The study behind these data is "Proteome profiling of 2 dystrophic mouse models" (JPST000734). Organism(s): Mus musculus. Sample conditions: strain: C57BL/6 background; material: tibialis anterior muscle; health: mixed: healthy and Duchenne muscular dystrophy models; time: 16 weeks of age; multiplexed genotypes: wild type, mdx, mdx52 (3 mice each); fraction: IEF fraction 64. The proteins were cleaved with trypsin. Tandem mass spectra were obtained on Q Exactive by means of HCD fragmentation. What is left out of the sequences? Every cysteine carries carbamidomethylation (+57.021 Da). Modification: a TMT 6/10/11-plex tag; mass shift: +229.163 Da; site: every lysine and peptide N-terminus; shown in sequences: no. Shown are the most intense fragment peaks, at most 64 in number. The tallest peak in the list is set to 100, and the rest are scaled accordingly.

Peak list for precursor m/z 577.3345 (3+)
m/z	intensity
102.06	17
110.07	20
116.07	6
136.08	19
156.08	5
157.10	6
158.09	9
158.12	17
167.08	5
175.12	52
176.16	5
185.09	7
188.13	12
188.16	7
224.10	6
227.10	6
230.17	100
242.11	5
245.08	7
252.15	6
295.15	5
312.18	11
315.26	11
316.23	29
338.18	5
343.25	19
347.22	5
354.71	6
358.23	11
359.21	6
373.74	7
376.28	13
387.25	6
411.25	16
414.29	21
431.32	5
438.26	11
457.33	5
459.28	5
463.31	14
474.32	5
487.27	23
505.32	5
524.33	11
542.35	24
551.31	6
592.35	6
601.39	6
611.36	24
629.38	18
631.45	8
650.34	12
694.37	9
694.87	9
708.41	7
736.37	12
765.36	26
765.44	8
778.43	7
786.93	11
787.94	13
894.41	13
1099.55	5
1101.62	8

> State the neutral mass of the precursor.
1728.982 Da, found by subtracting 1.00728 from the m/z and multiplying the difference by 3.

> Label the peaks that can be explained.
175.12 (y1); 631.45 (y3); 316.23 (y3++); 373.74 (y4++); 438.26 (y5++); 1101.62 (y7); 551.31 (y7++); 694.37 (y10++); 343.25 (b1); 414.29 (b2); 542.35 (b3); 629.38 (b4); 1099.55 (b8); 158.09 (y1-NH3); 650.34 (y9-NH3++); 315.26 (a1); 601.39 (a4); 102.06 (imm(E)); 230.17 (intact tag); 694.87 (y10++ M+1)

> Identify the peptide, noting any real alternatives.
LAQSPEEDKVR (firm)

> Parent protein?
Cardiomyopathy-associated protein 5 (Cmya5, Q70KF4), residues 286 to 296.

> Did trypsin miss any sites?
1 found, after K9.

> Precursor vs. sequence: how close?
The error is +2.4 ppm, given a calculated m/z of 577.3331.

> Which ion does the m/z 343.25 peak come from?
mz=343.25; ion=b1; description=the first residue (L), charge 1+